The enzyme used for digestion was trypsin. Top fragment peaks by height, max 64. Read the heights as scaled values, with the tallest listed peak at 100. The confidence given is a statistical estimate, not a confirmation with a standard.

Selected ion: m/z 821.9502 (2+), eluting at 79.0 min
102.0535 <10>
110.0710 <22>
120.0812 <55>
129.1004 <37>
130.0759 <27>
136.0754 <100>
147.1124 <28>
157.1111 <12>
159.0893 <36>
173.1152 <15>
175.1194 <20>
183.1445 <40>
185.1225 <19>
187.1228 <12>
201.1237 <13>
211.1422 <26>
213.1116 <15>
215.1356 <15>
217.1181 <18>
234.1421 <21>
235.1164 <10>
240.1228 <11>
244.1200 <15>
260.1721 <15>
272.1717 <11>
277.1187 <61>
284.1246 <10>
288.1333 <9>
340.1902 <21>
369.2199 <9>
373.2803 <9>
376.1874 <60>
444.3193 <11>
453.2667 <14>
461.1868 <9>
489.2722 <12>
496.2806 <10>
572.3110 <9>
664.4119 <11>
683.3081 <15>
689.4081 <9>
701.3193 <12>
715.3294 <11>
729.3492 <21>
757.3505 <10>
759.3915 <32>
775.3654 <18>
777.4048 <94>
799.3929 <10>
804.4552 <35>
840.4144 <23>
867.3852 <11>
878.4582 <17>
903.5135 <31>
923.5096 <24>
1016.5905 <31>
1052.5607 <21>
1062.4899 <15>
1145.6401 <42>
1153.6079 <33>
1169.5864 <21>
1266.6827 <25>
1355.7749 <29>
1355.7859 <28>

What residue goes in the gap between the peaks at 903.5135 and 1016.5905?
They sit 113.0770 apart, and that matches leucine or isoleucine (L/I) (residue mass 113.0841).

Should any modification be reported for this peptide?
Nope.

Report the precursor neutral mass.
The m/z less the proton mass (1.00728), all multiplied by 2, is 1641.886 Da.

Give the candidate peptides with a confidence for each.
#1 WTPLELVDQTIISK, probability 90%

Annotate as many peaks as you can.
1145.6401 y10; 129.1004 y1-18; 159.0893 W immonium; 1016.5905 y9; 903.5135 y8; 1355.7749 y12; 147.1124 y1; 234.1421 y2; 217.1181 y2-17; 102.0535 E immonium; 288.1333 b2

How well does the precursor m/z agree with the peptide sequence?
Using the theoretical m/z of 821.9562, one obtains an error of -7.3 ppm.